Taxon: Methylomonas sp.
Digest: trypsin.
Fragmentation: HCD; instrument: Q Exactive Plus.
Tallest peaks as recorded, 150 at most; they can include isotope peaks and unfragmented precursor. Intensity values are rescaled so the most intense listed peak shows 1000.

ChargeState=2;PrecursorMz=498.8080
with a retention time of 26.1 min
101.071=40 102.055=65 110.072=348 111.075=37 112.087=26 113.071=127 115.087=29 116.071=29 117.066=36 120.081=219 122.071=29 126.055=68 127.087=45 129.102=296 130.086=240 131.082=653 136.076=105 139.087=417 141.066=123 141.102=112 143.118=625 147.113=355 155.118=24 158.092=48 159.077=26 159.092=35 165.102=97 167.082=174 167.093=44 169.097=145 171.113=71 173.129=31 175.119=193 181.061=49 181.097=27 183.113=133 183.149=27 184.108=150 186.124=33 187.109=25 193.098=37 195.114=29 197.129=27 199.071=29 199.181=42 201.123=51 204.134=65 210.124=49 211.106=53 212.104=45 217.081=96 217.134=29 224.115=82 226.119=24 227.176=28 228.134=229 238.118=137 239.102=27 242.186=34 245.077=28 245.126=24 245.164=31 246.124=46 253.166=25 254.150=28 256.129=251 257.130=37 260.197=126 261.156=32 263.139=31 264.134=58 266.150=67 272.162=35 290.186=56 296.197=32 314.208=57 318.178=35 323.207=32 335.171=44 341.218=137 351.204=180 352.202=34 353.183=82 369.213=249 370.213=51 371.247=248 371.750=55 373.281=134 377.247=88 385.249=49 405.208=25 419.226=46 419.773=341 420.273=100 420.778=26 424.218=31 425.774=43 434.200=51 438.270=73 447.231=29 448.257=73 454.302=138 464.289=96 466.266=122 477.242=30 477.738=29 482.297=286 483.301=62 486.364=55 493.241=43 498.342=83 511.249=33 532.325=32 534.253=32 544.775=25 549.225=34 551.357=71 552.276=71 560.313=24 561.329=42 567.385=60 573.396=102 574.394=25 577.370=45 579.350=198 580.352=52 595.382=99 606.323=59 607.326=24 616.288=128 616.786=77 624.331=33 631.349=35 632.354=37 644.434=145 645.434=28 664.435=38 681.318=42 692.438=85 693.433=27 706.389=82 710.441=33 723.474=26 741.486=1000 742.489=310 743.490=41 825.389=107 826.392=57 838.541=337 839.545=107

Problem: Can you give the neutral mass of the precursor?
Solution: Neutral mass = 2 × (m/z − 1.00728) = 995.601 Da.

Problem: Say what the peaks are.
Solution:
- 147.113: y1
- 260.197: y2
- 373.281: y3
- 486.364: y4
- 573.396: y5
- 644.434: y6
- 741.486: y7
- 371.247: y7(2+)
- 838.541: y8
- 419.773: y8(2+)
- 159.077: b1
- 256.129: b2
- 353.183: b3
- 424.218: b4
- 511.249: b5
- 624.331: b6
- 129.102: y1-18
- 130.086: y1-17
- 242.186: y2-18
- 314.208: y6-17(2+)
- 723.474: y7-18
- 238.118: b2-18
- 335.171: b3-18
- 493.241: b5-18
- 606.323: b6-18
- 131.082: a1
- 228.134: a2
- 254.150: int. ASI-18
- 266.150: int. PPA
- 272.162: int. ASI
- 369.213: int. PASI
- 466.266: int. PPASI
- 482.297: int. PASIL
- 579.350: int. PPASIL
- 595.382: int. PASILL
- 257.130: b2 iso1
- 371.750: y7(2+) iso1
- 420.273: y8(2+) iso1
- 420.778: y8(2+) iso2
- 483.301: int. PASIL iso1
- 574.394: y5 iso1
- 580.352: int. PPASIL iso1
- 607.326: b6-18 iso1
- 645.434: y6 iso1
- 742.489: y7 iso1
- 743.490: y7 iso2
- 839.545: y8 iso1

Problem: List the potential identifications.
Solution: (cam)-TPPASILLK
Estimated confidence: strong, 85%

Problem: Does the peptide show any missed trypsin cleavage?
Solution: There are none.